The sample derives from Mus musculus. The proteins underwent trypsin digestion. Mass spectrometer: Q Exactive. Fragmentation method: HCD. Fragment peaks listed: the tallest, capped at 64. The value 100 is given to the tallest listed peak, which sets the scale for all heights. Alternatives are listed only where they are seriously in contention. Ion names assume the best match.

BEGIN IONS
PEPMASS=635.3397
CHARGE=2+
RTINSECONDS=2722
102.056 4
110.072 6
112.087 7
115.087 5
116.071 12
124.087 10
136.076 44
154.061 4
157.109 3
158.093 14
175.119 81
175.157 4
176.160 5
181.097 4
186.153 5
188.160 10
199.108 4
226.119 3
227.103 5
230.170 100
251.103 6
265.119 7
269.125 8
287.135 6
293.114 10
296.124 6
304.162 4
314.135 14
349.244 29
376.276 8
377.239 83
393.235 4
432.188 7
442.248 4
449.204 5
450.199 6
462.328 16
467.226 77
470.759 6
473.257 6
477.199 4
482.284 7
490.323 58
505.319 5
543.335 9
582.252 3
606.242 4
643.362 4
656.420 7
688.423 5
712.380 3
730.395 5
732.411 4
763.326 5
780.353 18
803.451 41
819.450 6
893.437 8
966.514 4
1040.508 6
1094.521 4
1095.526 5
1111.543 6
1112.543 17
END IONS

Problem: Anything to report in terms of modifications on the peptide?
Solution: Yes. Modification list: a TMT 6/10/11-plex tag on the N-terminus.

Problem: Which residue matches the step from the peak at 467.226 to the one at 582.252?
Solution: They sit 115.026 apart, and that matches aspartate (D) (residue mass 115.027).

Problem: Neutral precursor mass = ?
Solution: The value is 1268.665 Da, the product of (m/z − 1.00728) and 2.

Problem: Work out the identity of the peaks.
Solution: 102.056 immonium E, 112.087 immonium R-NH3, 136.076 immonium Y, 157.109 y1-H2O, 158.093 y1-NH3, 175.119 y1, 181.097 int(PT-H2O), 199.108 int(PT), 230.170 tag ion, 265.119 int(YE-CO), 287.135 y2-NH3, 293.114 int(YE), 296.124 int(PTD-H2O), 304.162 y2, 314.135 int(PTD), 349.244 a1, 377.239 b1, 450.199 y3-NH3, 462.328 a2, 467.226 y3, 477.199 int(PTDY), 490.323 b2, 582.252 y4, 606.242 int(PTDYE), 688.423 b4, 763.326 y6-NH3, 780.353 y6, 803.451 b5, 893.437 y7, 966.514 b6

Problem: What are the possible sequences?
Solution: [+229.1629]-FLPTDYER [0.99]